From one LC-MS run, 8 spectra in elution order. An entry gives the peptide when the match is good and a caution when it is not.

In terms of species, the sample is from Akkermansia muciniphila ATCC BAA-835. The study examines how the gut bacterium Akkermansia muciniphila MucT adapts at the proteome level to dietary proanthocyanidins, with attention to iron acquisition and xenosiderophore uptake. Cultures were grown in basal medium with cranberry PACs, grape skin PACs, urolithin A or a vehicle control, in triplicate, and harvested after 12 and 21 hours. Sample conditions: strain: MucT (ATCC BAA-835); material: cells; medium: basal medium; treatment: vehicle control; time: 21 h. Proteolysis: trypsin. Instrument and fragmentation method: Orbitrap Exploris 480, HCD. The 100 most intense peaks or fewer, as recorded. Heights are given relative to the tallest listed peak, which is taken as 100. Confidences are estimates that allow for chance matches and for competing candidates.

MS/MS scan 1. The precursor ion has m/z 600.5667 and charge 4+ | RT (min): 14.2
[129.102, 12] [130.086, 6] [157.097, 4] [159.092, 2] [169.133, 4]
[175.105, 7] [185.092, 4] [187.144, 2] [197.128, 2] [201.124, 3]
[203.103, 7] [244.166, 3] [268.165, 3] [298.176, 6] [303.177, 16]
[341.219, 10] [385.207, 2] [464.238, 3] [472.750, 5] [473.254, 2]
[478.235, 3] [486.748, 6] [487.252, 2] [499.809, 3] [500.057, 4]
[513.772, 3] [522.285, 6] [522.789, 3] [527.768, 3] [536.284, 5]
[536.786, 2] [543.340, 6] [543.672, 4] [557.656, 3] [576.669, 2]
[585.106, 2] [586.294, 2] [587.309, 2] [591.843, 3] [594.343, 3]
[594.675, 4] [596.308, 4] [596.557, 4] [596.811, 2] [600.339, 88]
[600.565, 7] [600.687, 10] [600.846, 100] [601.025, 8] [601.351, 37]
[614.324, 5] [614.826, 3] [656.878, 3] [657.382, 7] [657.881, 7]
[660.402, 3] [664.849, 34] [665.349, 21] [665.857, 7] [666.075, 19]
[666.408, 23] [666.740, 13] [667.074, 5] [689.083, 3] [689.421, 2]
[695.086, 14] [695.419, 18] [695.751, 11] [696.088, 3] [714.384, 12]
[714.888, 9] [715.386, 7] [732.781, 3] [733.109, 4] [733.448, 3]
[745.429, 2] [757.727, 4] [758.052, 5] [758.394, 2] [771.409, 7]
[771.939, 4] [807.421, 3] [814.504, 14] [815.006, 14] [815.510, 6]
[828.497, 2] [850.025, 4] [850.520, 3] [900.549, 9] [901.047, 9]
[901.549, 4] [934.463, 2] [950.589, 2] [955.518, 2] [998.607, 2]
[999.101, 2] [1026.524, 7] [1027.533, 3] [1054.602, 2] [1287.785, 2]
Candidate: KKDKDGNWVTSVRPTTPADQR
Probability correct: 0.99
Share of listed intensity explained: 22%
Bonds covered: 8 of 20
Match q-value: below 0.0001
Peak assignments: 303.177 = y2, 586.294 = y5, 614.324 = y11++, 664.849 = y12++, 714.384 = y13++, 807.421 = y14++, 757.727 = y20+++, 129.102 = b2++, 486.748 = b8++, 536.284 = b9++, 478.235 = b8-NH3++, 527.768 = b9-NH3++, 596.308 = prec-NH3++++, 600.565 = prec++++, 487.252 = int. KDKD, 159.092 = imm. W, 536.786 = b9++ iso1, 596.557 = prec-NH3++++ iso1, 596.811 = prec-NH3++++ iso2, 614.826 = y11++ iso1, 665.349 = y12++ iso1, 665.857 = y12++ iso2, 714.888 = y13++ iso1, 715.386 = y13++ iso2

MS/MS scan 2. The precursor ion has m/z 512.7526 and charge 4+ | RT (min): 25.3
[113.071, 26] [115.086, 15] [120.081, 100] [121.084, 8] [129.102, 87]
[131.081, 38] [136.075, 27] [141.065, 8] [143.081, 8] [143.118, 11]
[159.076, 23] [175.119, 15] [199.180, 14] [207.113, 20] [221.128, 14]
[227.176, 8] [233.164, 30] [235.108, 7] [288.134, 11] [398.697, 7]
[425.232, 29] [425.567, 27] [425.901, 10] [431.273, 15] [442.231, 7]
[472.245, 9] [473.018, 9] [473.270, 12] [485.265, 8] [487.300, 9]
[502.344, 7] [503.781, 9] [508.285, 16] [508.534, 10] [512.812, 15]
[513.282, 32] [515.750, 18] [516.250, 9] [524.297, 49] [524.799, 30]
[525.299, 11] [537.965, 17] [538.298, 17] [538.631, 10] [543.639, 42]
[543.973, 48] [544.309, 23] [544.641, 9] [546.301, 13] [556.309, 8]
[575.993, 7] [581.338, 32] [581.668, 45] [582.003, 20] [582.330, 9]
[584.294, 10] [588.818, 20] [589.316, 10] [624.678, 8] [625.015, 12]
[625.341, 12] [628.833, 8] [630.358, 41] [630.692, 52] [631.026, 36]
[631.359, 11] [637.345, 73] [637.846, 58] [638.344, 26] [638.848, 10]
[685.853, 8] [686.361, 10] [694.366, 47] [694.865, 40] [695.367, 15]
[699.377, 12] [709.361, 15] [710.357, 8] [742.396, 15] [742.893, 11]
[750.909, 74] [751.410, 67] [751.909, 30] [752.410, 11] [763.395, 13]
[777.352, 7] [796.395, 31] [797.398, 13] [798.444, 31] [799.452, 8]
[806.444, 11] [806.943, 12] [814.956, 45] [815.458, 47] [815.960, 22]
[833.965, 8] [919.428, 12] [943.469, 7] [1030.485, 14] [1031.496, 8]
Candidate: AAGRLDYDGVSFSYDGARK
Probability correct: 0.99
Share of listed intensity explained: 19%
Bonds covered: 8 of 18
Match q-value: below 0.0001
Peak assignments: 431.273 = y4, 546.301 = y5, 709.361 = y6, 796.395 = y7, 398.697 = y7++, 943.469 = y8, 1030.485 = y9, 515.750 = y9++, 143.081 = b2, 919.428 = b9, 129.102 = y1-H2O, 115.086 = a2, 120.081 = imm. F, 136.075 = imm. Y, 121.084 = imm. F iso1, 516.250 = y9++ iso1, 797.398 = y7 iso1, 1031.496 = y9 iso1

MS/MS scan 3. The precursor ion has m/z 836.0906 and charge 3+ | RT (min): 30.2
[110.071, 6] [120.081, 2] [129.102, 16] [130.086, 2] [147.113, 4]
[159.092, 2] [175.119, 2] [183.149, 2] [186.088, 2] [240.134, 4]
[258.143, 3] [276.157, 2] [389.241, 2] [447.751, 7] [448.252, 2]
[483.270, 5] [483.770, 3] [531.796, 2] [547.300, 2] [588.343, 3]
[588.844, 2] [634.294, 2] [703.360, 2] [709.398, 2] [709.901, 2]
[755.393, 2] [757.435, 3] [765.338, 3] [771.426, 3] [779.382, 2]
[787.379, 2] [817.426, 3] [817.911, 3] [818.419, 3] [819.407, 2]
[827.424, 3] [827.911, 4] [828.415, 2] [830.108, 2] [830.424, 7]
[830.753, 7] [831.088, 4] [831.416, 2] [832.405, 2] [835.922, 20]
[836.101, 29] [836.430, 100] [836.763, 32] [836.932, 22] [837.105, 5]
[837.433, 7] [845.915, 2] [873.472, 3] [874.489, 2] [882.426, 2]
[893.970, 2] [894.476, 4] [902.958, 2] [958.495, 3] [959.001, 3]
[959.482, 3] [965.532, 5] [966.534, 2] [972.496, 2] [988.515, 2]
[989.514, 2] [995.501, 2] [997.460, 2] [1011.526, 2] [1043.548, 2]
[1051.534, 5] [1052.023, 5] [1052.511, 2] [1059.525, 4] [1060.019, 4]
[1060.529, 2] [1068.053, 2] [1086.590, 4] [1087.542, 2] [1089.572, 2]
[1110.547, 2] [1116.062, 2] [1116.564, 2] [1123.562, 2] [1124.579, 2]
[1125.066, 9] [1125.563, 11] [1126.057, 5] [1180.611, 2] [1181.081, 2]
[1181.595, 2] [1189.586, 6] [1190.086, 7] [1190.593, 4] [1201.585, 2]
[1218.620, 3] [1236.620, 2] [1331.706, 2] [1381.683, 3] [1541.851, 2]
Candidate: KEFWENVRVTGTADGINAELEK
Probability correct: 0.99
Share of listed intensity explained: 27%
Bonds covered: 13 of 21
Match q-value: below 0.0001
Peak assignments: 147.113 = y1, 276.157 = y2, 389.241 = y3, 703.360 = y6, 873.472 = y8, 1059.525 = y10, 893.970 = y17++, 958.495 = y18++, 1051.534 = y19++, 1125.066 = y20++, 1189.586 = y21++, 258.143 = b2, 845.915 = b15++, 959.482 = b17++, 1116.062 = b20++, 129.102 = y1-H2O, 130.086 = y1-NH3, 1181.081 = y21-NH3++, 240.134 = b2-H2O, 830.424 = prec-NH3+++, 120.081 = imm. F, 159.092 = imm. W, 830.753 = prec-NH3+++ iso1, 831.088 = prec-NH3+++ iso2, 831.416 = prec-NH3+++ iso3, 959.001 = y18++ iso1, 1060.529 = y10 iso1, 1116.564 = b20++ iso1, 1125.563 = y20++ iso1, 1126.057 = y20++ iso2, 1190.086 = y21++ iso1, 1190.593 = y21++ iso2

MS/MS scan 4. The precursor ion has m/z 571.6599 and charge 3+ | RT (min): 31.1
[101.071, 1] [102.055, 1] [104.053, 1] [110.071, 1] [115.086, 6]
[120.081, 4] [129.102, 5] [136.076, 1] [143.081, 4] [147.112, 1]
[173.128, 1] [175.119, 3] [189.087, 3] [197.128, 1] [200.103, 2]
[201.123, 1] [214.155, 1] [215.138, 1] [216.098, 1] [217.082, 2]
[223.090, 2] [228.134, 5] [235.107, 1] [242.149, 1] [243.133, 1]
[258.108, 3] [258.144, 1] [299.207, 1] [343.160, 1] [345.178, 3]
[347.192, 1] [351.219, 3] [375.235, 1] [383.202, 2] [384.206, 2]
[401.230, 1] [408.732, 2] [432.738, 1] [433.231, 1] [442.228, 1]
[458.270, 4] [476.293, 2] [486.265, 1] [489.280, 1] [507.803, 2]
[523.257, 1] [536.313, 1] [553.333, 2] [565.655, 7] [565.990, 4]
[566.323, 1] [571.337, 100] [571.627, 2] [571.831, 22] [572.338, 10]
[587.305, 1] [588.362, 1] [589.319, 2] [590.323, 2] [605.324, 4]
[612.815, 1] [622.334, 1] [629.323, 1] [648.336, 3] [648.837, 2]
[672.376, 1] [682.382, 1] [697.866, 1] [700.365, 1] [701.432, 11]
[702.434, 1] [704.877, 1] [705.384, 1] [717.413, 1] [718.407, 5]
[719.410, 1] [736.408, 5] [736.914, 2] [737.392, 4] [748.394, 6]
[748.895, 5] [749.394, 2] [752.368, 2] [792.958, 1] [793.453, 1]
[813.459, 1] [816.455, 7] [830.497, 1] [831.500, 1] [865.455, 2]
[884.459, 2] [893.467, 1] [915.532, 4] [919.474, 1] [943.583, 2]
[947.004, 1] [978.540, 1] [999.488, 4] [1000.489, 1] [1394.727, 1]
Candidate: QLQDRQLLLETLSR
Probability correct: 0.99
Share of listed intensity explained: 17%
Bonds covered: 8 of 13
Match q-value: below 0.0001
Peak assignments: 175.119 = y1, 375.235 = y3, 605.324 = y5, 718.407 = y6, 831.500 = y7, 672.376 = y11++, 736.408 = y12++, 792.958 = y13++, 242.149 = b2, 458.270 = y4-H2O, 587.305 = y5-H2O, 752.368 = b6-NH3, 865.455 = b7-NH3, 432.738 = b7-H2O++, 433.231 = b7-NH3++, 978.540 = b8-NH3, 489.280 = b8-H2O++, 717.413 = b12-H2O++, 101.071 = a1, 214.155 = a2, 565.655 = prec-H2O+++, 102.055 = imm. E, 565.990 = prec-H2O+++ iso1, 566.323 = prec-H2O+++ iso2, 719.410 = y6 iso1, 736.914 = y12++ iso1, 793.453 = y13++ iso1

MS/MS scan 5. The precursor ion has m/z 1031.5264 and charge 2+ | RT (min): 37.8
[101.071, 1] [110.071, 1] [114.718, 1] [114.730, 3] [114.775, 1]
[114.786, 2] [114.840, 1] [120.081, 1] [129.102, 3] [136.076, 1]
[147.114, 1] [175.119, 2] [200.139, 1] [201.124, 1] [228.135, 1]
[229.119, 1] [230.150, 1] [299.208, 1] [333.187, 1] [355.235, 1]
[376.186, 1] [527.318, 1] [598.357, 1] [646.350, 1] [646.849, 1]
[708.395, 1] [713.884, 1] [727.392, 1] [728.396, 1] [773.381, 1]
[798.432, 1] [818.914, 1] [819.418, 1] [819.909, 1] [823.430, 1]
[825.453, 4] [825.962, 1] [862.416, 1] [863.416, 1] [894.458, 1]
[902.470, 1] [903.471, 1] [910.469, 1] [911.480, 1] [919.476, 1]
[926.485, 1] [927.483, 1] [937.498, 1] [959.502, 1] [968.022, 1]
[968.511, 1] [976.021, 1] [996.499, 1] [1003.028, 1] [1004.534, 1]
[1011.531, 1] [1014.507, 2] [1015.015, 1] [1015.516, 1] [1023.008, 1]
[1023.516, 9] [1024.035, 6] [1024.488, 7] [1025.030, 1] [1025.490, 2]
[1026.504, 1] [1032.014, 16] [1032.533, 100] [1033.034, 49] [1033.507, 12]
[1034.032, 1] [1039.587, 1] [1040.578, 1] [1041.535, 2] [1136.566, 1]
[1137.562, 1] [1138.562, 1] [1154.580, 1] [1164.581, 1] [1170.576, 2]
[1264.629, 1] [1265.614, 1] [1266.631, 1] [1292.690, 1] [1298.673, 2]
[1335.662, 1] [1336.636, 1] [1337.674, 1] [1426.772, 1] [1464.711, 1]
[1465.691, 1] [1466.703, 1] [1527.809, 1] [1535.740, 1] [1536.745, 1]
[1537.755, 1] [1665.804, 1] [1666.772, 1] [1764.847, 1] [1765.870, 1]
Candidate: AKVVEAEAQIPMAMAEAFR
Probability correct: 0.90
Share of listed intensity explained: 6%
Bonds covered: 9 of 18
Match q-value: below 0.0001
Peak assignments: 175.119 = y1, 1136.566 = y10, 1264.629 = y11, 1335.662 = y12, 1464.711 = y13, 1535.740 = y14, 200.139 = b2, 299.208 = b3, 527.318 = b5, 598.357 = b6, 727.392 = b7, 798.432 = b8, 926.485 = b9, 1039.587 = b10, 862.416 = b17-NH3++, 1023.008 = prec-NH3++, 101.071 = imm. Q, 120.081 = imm. F, 728.396 = b7 iso1, 927.483 = b9 iso1

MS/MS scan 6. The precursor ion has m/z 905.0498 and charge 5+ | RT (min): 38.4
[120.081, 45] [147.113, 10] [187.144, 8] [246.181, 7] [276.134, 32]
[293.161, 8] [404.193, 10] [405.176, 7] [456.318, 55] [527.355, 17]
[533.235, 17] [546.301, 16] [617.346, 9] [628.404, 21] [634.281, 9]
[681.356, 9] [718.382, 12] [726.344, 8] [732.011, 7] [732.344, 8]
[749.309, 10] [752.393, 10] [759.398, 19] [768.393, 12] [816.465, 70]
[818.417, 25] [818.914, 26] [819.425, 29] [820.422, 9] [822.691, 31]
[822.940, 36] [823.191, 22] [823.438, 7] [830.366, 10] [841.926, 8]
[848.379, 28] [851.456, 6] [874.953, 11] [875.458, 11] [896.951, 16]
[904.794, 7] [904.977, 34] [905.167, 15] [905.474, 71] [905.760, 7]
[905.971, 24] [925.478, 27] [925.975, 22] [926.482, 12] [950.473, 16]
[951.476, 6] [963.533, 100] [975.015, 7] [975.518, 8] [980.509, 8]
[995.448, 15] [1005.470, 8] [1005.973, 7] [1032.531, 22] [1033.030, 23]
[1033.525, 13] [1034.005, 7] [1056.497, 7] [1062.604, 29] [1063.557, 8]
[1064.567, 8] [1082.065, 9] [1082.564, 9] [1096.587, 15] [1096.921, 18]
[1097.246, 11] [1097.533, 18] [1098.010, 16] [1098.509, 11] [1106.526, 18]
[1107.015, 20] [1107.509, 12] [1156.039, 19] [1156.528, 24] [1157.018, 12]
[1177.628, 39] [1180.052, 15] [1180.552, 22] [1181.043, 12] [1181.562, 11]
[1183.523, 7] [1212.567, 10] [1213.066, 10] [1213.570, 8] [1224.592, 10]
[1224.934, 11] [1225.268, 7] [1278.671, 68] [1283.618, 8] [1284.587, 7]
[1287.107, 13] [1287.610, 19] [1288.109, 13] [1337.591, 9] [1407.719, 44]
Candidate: LAINRYYAGDNSERQEETTFVDVTLWNRQAEVAGNYLSK
Probability correct: 0.90
Share of listed intensity explained: 26%
Bonds covered: 13 of 38
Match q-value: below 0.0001
Peak assignments: 147.113 = y1, 681.356 = y6, 752.393 = y7, 851.456 = y8, 980.509 = y9, 818.417 = y14++, 874.953 = y15++, 925.478 = y16++, 975.015 = y17++, 1032.531 = y18++, 1082.065 = y19++, 1005.470 = b17++, 1106.526 = b19++, 1180.052 = b20++, 1287.107 = b22++, 1098.010 = b19-NH3++, 120.081 = imm. F, 818.914 = y14++ iso1, 875.458 = y15++ iso1, 925.975 = y16++ iso1, 926.482 = y16++ iso2, 975.518 = y17++ iso1, 1005.973 = b17++ iso1, 1033.030 = y18++ iso1, 1033.525 = y18++ iso2, 1082.564 = y19++ iso1, 1098.509 = b19-NH3++ iso1, 1180.552 = b20++ iso1, 1287.610 = b22++ iso1, 1288.109 = b22++ iso2
Likely interfering peptide: GAFQETDVFGMTAPIVK [z=2] - 246.181 = y2, 276.134 = b3, 404.193 = b4, 456.318 = y4, 527.355 = y5, 533.235 = b5, 628.404 = y6, 634.281 = b6, 749.309 = b7, 816.465 = y8, 848.379 = b8, 963.533 = y9, 995.448 = b9, 1062.604 = y10, 1177.628 = y11, 1278.671 = y12, 1407.719 = y13

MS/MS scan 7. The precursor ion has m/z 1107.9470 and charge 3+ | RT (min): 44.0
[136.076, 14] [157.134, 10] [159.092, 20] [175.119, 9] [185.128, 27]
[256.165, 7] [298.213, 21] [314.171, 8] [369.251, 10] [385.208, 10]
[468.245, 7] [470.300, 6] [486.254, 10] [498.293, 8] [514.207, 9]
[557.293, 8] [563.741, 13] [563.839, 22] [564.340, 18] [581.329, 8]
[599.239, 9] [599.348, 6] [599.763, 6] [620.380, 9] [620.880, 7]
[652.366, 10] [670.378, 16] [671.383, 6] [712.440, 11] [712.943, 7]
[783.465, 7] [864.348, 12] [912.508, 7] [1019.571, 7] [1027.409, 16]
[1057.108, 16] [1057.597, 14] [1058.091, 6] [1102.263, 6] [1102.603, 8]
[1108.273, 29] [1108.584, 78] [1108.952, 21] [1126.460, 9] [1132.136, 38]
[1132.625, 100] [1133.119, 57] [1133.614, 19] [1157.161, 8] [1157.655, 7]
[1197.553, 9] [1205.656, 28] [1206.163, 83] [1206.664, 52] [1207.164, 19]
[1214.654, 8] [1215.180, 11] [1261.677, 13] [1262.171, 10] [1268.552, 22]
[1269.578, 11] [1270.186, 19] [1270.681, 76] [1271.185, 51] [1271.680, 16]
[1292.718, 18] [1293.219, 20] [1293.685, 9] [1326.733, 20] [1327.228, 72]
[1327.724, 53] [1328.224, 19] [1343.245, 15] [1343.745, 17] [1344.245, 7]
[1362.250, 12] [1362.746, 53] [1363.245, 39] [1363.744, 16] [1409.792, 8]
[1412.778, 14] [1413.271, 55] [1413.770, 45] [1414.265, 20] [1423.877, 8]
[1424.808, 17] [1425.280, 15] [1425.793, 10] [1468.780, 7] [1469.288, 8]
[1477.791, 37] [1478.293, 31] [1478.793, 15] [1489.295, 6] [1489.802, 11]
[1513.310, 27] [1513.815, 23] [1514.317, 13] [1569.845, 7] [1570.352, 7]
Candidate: LALAETALEFPEEQQLDAILPTKAVGELRR
Probability correct: 0.90
Share of listed intensity explained: 22%
Bonds covered: 14 of 29
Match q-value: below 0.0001
Peak assignments: 175.119 = y1, 563.839 = y10++, 620.380 = y11++, 1423.877 = y13, 712.440 = y13++, 1132.136 = y20++, 1205.656 = y21++, 1270.186 = y22++, 1326.733 = y23++, 1362.250 = y24++, 1412.778 = y25++, 185.128 = b2, 298.213 = b3, 369.251 = b4, 498.293 = b5, 599.348 = b6, 670.378 = b7, 783.465 = b8, 912.508 = b9, 1261.677 = b23++, 1468.780 = y26-NH3++, 581.329 = b6-H2O, 652.366 = b7-H2O, 157.134 = a2, 470.300 = a5, 1102.263 = prec-NH3+++, 256.165 = int. ALA, 314.171 = int. LAE, 385.208 = int. ALAE, 564.340 = y10++ iso1, 620.880 = y11++ iso1, 671.383 = b7 iso1, 712.943 = y13++ iso1, 1102.603 = prec-NH3+++ iso1, 1262.171 = b23++ iso1, 1469.288 = y26-NH3++ iso1
Likely interfering peptide: RNDDEYAYVAAWEYTGVDSLPVLHKEPLTFENVHLAIR [z=4] - 864.348 = b7, 1027.409 = b8, 1268.552 = b11, 1409.792 = y12

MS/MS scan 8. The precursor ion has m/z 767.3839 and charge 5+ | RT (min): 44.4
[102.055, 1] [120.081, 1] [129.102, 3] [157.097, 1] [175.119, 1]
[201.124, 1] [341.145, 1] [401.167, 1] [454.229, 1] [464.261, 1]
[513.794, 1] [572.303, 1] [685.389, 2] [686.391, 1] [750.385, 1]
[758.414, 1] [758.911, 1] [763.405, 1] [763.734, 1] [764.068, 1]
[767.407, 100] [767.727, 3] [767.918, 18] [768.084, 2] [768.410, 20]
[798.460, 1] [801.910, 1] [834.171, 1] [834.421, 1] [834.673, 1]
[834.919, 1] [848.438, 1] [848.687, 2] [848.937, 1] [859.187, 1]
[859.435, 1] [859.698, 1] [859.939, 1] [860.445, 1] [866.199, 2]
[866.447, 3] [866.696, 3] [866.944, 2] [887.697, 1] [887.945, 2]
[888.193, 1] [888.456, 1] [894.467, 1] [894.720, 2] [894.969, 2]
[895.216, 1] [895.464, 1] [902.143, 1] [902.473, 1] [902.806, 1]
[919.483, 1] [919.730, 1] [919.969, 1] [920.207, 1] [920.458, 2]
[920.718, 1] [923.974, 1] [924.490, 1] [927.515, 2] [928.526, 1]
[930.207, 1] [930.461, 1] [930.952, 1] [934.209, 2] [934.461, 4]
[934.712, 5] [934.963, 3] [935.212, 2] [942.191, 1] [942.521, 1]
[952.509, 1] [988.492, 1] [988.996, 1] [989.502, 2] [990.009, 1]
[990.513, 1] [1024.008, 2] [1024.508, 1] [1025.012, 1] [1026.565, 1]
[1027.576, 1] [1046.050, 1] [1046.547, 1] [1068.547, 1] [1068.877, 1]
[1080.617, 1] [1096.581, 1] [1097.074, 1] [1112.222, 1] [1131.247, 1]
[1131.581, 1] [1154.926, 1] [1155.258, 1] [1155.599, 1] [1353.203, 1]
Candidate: VGEDVMANLKQACADLKADAANDQTTLAERAPFVEK
Probability correct: 0.60
Peak assignments: 988.492 = y18++, 1024.008 = y19++, 763.405 = y21+++, 157.097 = b2, 401.167 = b4, 920.458 = b18-H2O++, 129.102 = a2, 102.055 = imm. E, 120.081 = imm. F, 763.734 = y21+++ iso1, 764.068 = y21+++ iso2, 988.996 = y18++ iso1, 1024.508 = y19++ iso1, 1025.012 = y19++ iso2